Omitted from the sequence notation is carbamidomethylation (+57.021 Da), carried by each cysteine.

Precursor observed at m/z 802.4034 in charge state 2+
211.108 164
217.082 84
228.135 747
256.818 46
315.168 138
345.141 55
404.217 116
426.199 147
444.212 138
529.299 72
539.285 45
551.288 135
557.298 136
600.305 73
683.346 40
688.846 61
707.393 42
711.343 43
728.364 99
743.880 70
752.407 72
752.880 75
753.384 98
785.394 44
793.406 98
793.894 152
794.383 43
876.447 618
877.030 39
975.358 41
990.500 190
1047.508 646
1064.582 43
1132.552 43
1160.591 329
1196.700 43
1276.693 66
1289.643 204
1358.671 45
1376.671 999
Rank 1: VQSELGNPK(succ)FQEK (confidence 99%)
Modifications: succinylation on K9
Formula: C70H110N18O25
Monoisotopic mass: 1602.7890 Da
Share of listed intensity explained: 90%
Bond coverage: 9 of 12
Protein's organism: Saccharomyces cerevisiae
Precursor neutral mass: 1602.792 Da
Residues the ladder does not order: P8-K9, Q11-K13
Annotation: 1376.671 [y11+] | 228.135 [b2+] | 1047.508 [y8+] | 876.447 [y6+] | 1160.591 [y9+] | 1289.643 [y10+] | 990.500 [y7+] | 211.108 [b2-NH3+] | 793.894 [parent-NH3++] | 426.199 [b4-H2O+] | 444.212 [b4+] | 315.168 [b3+] | 557.298 [b5+] | 551.288 [y4+] | 404.217 [y3+] | 728.364 [b7+] | 793.406 [parent-H2O++] | 753.384 [y12++ isotope] | 217.082 [int(SE)] | 752.880 [y12++] | 529.299 [a5+] | 743.880 [y12-H2O++] | 688.846 [y11++] | 345.141 [int(QSE)] | 539.285 [b5-H2O+] | 1358.671 [y11-H2O+] | 711.343 [b7-NH3+]

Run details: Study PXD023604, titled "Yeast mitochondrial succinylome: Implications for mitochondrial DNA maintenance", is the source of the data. This one is from Saccharomyces cerevisiae. Conditions of this sample: material: mitochondria (mitoplasts); genotype: wild type; extract: anti-succinyllysine enrichment. Enzyme: trypsin. Measured on LTQ Orbitrap Elite (HCD).